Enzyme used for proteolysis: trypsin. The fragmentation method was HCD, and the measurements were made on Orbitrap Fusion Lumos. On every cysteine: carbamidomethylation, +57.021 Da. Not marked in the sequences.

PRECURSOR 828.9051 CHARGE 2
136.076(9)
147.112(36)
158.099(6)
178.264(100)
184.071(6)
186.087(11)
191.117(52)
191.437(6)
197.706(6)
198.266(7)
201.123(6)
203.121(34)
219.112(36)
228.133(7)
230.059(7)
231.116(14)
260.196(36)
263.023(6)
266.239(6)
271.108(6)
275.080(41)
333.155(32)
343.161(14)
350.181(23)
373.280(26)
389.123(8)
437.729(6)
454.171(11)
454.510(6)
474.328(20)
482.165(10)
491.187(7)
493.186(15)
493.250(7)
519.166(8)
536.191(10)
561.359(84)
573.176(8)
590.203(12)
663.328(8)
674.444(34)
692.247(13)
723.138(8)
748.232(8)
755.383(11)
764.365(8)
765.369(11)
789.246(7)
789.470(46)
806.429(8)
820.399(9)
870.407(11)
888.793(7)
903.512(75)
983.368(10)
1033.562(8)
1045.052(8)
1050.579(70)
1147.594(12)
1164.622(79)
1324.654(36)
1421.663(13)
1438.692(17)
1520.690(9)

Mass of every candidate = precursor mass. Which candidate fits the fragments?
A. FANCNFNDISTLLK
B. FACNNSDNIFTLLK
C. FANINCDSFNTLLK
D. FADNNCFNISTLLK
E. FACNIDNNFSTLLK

Chosen: A (FANCNFNDISTLLK). Matched b and y ions per candidate: 16 for A, 10 for B, 9 for C, 10 for D and 10 for E.

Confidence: secure, 99%
Fragment ions:
y(1): 147.11
internal AN: 186.09
a(2): 191.12
internal IS: 201.12
b(2): 219.11
y(2): 260.20
internal NC: 275.08
b(3): 333.16
internal NDI: 343.16
y(3): 373.28
internal NCN: 389.12
y(4): 474.33
internal NFND: 491.19
b(4): 493.19
internal NCNF: 536.19
y(5): 561.36
b(5)-NH3: 590.20
y(6): 674.44
y(7): 789.47
parent-NH3^2: 820.40
y(8): 903.51
b(8): 983.37
y(9)-NH3: 1033.56
y(9): 1050.58
y(10)-NH3: 1147.59
y(10): 1164.62
y(11): 1324.65
y(12)-NH3: 1421.66
y(12): 1438.69